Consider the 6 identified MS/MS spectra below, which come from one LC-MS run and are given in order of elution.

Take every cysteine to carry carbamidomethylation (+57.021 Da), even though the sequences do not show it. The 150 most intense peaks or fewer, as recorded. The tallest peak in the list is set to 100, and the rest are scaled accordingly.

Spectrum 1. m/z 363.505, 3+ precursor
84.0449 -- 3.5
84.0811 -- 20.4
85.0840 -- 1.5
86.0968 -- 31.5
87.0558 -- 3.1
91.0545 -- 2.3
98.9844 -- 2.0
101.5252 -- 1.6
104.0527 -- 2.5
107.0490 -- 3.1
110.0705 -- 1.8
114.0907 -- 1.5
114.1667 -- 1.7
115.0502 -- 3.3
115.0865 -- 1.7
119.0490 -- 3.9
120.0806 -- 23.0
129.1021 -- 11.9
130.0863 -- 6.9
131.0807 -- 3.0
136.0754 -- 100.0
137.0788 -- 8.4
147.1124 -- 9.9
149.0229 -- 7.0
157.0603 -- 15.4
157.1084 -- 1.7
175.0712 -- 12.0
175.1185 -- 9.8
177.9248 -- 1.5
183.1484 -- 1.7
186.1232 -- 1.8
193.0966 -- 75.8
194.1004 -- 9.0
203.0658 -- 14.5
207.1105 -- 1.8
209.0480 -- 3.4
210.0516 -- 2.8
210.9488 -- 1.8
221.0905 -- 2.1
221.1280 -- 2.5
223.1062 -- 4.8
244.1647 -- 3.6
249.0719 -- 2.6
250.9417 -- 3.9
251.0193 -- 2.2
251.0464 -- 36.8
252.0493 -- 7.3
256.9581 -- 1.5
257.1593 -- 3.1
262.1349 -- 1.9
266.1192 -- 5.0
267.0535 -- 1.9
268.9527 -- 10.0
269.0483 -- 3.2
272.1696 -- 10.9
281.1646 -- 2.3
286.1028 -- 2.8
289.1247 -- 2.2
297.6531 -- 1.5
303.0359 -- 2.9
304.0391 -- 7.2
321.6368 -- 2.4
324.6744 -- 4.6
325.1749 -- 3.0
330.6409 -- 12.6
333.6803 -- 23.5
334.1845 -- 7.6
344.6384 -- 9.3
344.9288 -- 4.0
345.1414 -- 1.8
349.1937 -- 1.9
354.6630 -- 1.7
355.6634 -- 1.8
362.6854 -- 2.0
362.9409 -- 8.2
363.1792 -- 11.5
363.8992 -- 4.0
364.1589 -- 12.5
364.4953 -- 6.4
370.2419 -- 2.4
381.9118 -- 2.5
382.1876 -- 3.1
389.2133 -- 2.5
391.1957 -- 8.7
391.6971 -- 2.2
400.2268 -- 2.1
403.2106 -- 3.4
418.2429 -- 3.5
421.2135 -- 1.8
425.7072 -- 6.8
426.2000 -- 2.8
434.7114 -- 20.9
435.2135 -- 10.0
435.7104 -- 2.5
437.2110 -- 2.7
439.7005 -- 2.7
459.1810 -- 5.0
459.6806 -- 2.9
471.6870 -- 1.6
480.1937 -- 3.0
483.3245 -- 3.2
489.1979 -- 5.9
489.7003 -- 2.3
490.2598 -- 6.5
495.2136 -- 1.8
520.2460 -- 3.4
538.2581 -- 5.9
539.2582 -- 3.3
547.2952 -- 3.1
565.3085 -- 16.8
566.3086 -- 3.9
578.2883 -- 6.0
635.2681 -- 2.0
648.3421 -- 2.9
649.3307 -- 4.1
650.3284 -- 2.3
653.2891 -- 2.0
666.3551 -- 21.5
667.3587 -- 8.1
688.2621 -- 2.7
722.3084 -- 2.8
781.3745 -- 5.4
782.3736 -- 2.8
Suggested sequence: GYSDTFRDK - 99%
Calculated monoisotopic mass: 1087.4934 Da
Annotation:
84.0811: imm(K-NH3)
85.0840: imm(K-NH3) M+1
120.0806: imm(F)
129.1021: y1-H2O
130.0863: y1-NH3
136.0754: imm(Y)
137.0788: imm(Y) M+1
147.1124: y1
175.0712: internal-SD-CO
193.0966: a2
194.1004: a2 M+1
203.0658: internal-SD
221.0905: b2
262.1349: y2
324.6744: y5-H2O^2+
325.1749: y5-H2O^2+ M+1
333.6803: y5^2+
334.1845: y5^2+ M+1
382.1876: y6-H2O^2+
391.1957: y6^2+
391.6971: y6^2+ M+1
400.2268: y3-H2O
418.2429: y3
425.7072: y7-H2O^2+
426.2000: y7-NH3^2+
434.7114: y7^2+
435.2135: y7^2+ M+1
520.2460: internal-DTFR
547.2952: y4-H2O
565.3085: y4
566.3086: y4 M+1
648.3421: y5-H2O
649.3307: y5-NH3
650.3284: y5-NH3 M+1
666.3551: y5
667.3587: y5 M+1
781.3745: y6
782.3736: y6 M+1

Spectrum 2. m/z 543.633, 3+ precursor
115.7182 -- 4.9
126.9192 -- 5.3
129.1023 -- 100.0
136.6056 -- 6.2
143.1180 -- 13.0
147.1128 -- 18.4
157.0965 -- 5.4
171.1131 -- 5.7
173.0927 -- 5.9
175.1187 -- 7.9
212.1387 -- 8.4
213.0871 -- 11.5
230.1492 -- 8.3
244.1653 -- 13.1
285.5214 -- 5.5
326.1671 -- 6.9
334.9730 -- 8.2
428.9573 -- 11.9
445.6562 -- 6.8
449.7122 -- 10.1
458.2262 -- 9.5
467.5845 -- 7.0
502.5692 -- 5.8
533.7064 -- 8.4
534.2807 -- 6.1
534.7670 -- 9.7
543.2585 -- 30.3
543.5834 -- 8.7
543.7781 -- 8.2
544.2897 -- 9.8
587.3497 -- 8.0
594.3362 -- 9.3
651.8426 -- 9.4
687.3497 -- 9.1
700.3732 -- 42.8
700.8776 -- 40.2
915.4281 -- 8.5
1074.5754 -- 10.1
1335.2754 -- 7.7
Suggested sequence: TKPDLTEEKVQNVK - 90%
Calculated monoisotopic mass: 1627.8781 Da
Annotation:
129.1023: y1-H2O
147.1128: y1
212.1387: b2-H2O
230.1492: b2
587.3497: y5
594.3362: y10^2+
651.8426: y11^2+
700.3732: y12^2+
700.8776: y12^2+ M+1
1074.5754: y9

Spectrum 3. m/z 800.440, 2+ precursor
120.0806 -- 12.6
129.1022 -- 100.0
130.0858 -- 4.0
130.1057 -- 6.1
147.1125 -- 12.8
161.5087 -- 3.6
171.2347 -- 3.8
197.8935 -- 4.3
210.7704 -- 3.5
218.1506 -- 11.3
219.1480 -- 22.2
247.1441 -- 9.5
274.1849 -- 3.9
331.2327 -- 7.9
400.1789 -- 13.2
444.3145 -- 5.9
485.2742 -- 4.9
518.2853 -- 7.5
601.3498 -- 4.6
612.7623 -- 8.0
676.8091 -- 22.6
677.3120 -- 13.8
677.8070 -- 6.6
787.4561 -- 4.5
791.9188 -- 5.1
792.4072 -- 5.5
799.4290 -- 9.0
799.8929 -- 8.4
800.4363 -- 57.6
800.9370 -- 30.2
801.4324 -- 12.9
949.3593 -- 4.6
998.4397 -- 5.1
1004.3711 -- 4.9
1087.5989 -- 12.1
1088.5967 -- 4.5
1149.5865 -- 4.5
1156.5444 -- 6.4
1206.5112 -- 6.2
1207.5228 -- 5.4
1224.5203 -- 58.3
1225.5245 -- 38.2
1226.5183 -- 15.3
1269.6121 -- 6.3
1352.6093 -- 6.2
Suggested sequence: LGNDIGDKNASALIAK - 90%
Calculated monoisotopic mass: 1598.8628 Da
Annotation:
129.1022: y1-H2O
130.0858: y1-NH3
130.1057: y1-H2O M+1
147.1125: y1
218.1506: y2
331.2327: y3
400.1789: b4
444.3145: y4
787.4561: y8
791.9188: prec-NH3^2+
800.4363: prec^2+
800.9370: prec^2+ M+1
801.4324: prec^2+ M+2
1087.5989: y11
1088.5967: y11 M+1
1156.5444: b12
1269.6121: b13

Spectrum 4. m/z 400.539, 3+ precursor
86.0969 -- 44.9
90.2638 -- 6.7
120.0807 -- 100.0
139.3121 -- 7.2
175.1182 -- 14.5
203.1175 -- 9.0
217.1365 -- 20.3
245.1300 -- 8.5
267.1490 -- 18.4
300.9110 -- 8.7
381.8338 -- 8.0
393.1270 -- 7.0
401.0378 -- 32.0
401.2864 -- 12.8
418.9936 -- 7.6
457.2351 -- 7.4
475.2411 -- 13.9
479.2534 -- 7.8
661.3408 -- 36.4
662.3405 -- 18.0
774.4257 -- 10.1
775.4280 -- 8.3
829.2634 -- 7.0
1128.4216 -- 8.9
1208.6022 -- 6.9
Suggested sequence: FFMLSVHYR - 99%
Calculated monoisotopic mass: 1198.5957 Da
Annotation:
86.0969: imm(L/I)
120.0807: imm(F)
175.1182: y1
217.1365: internal-ML-CO
245.1300: internal-ML
267.1490: a2
475.2411: y3
661.3408: y5
662.3405: y5 M+1
774.4257: y6
775.4280: y6 M+1

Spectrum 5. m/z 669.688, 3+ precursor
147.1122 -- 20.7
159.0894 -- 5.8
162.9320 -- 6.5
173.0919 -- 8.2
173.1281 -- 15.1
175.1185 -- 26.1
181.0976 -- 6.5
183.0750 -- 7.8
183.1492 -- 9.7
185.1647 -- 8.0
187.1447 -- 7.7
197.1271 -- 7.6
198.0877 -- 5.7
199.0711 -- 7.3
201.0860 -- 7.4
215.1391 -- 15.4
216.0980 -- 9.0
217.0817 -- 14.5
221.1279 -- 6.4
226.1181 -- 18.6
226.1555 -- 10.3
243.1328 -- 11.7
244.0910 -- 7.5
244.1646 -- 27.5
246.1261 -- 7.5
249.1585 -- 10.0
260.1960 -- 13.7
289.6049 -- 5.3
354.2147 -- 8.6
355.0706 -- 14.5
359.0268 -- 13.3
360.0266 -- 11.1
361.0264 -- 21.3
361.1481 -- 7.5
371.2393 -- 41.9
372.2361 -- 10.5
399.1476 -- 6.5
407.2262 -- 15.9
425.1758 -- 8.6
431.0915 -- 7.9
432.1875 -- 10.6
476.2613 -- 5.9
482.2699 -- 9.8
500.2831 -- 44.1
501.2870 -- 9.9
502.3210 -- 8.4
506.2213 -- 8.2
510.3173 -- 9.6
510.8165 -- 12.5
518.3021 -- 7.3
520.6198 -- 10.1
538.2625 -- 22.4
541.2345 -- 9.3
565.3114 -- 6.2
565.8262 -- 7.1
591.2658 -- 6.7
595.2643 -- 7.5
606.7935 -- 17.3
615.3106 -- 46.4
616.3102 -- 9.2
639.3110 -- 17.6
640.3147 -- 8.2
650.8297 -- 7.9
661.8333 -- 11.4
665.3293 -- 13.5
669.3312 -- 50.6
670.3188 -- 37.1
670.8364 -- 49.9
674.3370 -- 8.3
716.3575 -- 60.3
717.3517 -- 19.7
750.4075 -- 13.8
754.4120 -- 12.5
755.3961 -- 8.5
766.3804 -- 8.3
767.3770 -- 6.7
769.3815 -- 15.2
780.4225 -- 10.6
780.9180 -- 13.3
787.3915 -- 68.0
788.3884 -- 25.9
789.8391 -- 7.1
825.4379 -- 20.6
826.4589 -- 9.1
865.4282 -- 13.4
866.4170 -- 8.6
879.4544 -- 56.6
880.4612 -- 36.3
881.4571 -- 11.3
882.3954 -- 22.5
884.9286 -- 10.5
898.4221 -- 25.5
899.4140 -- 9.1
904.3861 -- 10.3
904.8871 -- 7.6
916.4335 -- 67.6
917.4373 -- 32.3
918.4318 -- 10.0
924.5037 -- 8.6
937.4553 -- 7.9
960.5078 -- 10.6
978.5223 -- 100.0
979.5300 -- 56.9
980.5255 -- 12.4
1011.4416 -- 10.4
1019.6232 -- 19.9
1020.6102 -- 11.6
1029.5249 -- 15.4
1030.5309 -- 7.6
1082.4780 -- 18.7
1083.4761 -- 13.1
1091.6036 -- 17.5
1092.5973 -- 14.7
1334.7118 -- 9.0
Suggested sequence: ITVLHADEVIEATDEPVR - 99%
Calculated monoisotopic mass: 2006.0320 Da
Annotation:
173.0919: internal-AT
175.1185: y1
183.0750: internal-EA-H2O
187.1447: a2
197.1271: b2-H2O
199.0711: internal-TD-H2O
201.0860: internal-EA
215.1391: b2
217.0817: internal-TD
243.1328: internal-IE
354.2147: y3-NH3
371.2393: y3
482.2699: y4-H2O
500.2831: y4
501.2870: y4 M+1
615.3106: y5
616.3102: y5 M+1
716.3575: y6
750.4075: b7
769.3815: y7-H2O
787.3915: y7
788.3884: y7 M+1
879.4544: b8
880.4612: b8 M+1
881.4571: b8 M+2
898.4221: y8-H2O
899.4140: y8-NH3
916.4335: y8
917.4373: y8 M+1
960.5078: b9-H2O
978.5223: b9
979.5300: b9 M+1
980.5255: b9 M+2
1029.5249: y9
1030.5309: y9 M+1
1091.6036: b10
1092.5973: b10 M+1
Probable co-eluting peptide: HGTEITDQEAVAYALYPK (3+), giving y1 147.1122, y2 244.1646, y3 407.2262, b4 425.1758, b5 538.2625, b6 639.3110, y6 754.4120, b8 882.3954, b9 1011.4416, b10 1082.4780

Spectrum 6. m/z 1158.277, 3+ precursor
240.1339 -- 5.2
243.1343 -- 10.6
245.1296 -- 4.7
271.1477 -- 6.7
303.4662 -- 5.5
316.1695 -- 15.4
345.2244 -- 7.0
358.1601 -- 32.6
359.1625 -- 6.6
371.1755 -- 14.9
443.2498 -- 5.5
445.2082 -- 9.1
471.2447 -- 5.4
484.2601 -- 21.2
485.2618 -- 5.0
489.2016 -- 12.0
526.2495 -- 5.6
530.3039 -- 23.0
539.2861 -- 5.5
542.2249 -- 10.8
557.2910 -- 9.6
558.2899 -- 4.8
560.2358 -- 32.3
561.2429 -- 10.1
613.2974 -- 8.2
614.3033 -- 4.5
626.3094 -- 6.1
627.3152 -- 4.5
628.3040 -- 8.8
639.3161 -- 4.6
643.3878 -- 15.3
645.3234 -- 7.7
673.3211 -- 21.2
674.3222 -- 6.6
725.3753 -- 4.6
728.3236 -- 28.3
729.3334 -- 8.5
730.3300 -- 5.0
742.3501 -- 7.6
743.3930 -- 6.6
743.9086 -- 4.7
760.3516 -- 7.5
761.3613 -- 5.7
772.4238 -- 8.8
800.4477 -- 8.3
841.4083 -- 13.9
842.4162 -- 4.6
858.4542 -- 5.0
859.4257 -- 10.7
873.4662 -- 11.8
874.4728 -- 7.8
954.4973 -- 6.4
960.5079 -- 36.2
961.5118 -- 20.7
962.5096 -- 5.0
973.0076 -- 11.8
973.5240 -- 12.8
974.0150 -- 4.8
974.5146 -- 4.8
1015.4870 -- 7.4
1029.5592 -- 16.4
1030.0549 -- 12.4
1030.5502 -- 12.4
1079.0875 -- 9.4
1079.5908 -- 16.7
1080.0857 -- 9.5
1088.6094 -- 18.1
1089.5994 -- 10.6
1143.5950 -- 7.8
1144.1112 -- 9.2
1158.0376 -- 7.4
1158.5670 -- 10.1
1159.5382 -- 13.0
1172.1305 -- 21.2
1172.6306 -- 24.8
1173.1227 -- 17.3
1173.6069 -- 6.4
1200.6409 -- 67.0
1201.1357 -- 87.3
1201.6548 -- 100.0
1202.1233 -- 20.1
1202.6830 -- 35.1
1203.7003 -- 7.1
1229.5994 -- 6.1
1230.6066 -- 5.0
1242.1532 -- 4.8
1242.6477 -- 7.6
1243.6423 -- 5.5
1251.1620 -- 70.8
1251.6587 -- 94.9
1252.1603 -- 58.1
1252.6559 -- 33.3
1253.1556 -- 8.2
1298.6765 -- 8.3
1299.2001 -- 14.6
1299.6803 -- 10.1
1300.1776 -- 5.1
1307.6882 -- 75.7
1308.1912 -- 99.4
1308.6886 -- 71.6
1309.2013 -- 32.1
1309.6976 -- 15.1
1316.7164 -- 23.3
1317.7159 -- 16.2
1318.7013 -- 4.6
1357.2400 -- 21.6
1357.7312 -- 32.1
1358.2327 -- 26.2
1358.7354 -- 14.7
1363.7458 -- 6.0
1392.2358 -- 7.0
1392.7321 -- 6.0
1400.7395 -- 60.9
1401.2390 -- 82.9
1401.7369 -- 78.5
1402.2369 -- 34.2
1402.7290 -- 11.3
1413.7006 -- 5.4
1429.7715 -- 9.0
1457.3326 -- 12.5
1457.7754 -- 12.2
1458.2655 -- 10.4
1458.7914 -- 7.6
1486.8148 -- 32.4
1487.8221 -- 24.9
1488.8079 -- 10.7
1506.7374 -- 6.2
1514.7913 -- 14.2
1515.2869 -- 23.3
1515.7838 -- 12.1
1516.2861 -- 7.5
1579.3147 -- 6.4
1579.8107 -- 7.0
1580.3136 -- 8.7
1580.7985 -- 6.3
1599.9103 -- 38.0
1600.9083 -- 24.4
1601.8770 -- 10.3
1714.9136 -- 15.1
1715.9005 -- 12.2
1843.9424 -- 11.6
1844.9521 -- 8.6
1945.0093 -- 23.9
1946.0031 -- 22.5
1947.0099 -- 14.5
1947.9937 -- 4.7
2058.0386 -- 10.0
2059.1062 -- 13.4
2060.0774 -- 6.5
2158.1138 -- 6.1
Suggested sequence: AMLEDISVLTGGEVITEDLGLDLKSTEIGQLGR - 99%
Calculated monoisotopic mass: 3471.8018 Da
Annotation:
243.1343: internal-LE
245.1296: internal-ML
316.1695: b3
345.2244: y3
358.1601: internal-LED
359.1625: internal-LED M+1
443.2498: internal-EVIT
445.2082: b4
471.2447: internal-LEDI
489.2016: internal-MLED
530.3039: y5
542.2249: b5-H2O
560.2358: b5
561.2429: b5 M+1
643.3878: y6
645.3234: a6
673.3211: b6
674.3222: b6 M+1
742.3501: b7-H2O
743.9086: y14^2+
760.3516: b7
761.3613: b7 M+1
772.4238: y7
800.4477: y15^2+
841.4083: b8-H2O
842.4162: b8-H2O M+1
859.4257: b8
873.4662: y8
874.4728: y8 M+1
954.4973: b9-H2O
960.5079: y9
961.5118: y9 M+1
962.5096: y9 M+2
973.0076: y18^2+
1029.5592: y19^2+
1030.0549: y19^2+ M+1
1030.5502: y19^2+ M+2
1079.0875: y20^2+
1079.5908: y20^2+ M+1
1080.0857: y20^2+ M+2
1088.6094: y10
1143.5950: y21^2+
1172.1305: y22^2+
1172.6306: y22^2+ M+1
1173.1227: y22^2+ M+2
1200.6409: y23^2+
1201.1357: y23^2+ M+1
1242.1532: y24-H2O^2+
1242.6477: y24-H2O^2+ M+1
1251.1620: y24^2+
1251.6587: y24^2+ M+1
1252.1603: y24^2+ M+2
1252.6559: y24^2+ M+3
1298.6765: y25-H2O^2+
1299.2001: y25-NH3^2+
1299.6803: y12-NH3
1307.6882: y25^2+
1308.1912: y25^2+ M+1
1308.6886: y25^2+ M+2
1309.2013: y25^2+ M+3
1316.7164: y12
1317.7159: y12 M+1
1357.2400: y26^2+
1357.7312: y26^2+ M+1
1358.2327: y26^2+ M+2
1358.7354: y26^2+ M+3
1400.7395: y27^2+
1401.2390: y27^2+ M+1
1401.7369: y27^2+ M+2
1402.2369: y27^2+ M+3
1429.7715: y13
1486.8148: y14
1487.8221: y14 M+1
1514.7913: y29^2+
1515.2869: y29^2+ M+1
1515.7838: y29^2+ M+2
1516.2861: y29^2+ M+3
1579.3147: y30^2+
1579.8107: y30^2+ M+1
1580.3136: y30^2+ M+2
1599.9103: y15
1600.9083: y15 M+1
1714.9136: y16
1843.9424: y17
1844.9521: y17 M+1
1945.0093: y18
1946.0031: y18 M+1
1947.0099: y18 M+2

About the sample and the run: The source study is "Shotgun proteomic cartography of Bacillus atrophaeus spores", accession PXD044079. The sample comes from Bacillus atrophaeus ATCC 9372. Sample details: strain: ATCC 9372; material: spores; extract: SDS-PAGE single band, trypsin digest. The protease here was trypsin. Instrument used: Q Exactive HF.